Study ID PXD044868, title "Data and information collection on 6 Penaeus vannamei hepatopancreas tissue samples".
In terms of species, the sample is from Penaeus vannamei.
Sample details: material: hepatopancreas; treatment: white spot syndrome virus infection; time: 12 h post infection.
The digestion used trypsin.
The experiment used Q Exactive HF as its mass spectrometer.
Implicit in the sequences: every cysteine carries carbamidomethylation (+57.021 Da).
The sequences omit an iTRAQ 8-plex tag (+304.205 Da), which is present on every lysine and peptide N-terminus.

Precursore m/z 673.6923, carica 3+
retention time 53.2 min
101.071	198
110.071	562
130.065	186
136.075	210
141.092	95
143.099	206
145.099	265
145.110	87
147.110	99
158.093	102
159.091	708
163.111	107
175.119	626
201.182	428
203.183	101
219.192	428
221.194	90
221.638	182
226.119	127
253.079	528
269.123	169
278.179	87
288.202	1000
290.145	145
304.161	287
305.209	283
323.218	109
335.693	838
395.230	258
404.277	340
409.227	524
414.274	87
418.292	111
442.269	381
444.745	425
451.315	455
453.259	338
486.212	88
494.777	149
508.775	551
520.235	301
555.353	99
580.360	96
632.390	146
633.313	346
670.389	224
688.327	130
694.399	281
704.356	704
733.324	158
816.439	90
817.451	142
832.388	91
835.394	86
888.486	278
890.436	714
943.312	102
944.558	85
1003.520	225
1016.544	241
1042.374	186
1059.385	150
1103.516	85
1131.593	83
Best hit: HLDFAQLWAISEER
Estimated confidence: very high, 99%
Mods: only the fixed ones | Molecular formula: C85[13C]7H139N24[15N]O26 | Calculated mass: 2018.0528 Da | Mass error: +1.1 ppm | Intensity explained: 52% | Cleavages seen: 12 of 13 | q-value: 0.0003 | Protein's organism: Penaeus vannamei | Precursor neutral mass: 2018.055 Da | Order not shown by the fragments: S11-E12
Fragment ions: 335.693 [b3++], 890.436 [y7], 159.091 [W immonium], 704.356 [y6], 175.119 [y1], 110.071 [H immonium], 508.775 [b6++], 409.227 [b4++], 444.745 [b5++], 442.269 [b1], 633.313 [y5], 520.235 [y4], 304.161 [y2], 888.486 [b5], 1016.544 [b6], 1003.520 [y8], 670.389 [b3], 101.071 [Q immonium], 221.638 [b1++], 817.451 [b4], 158.093 [y1-NH3], 555.353 [b2], 414.274 [a1], 278.179 [b2++]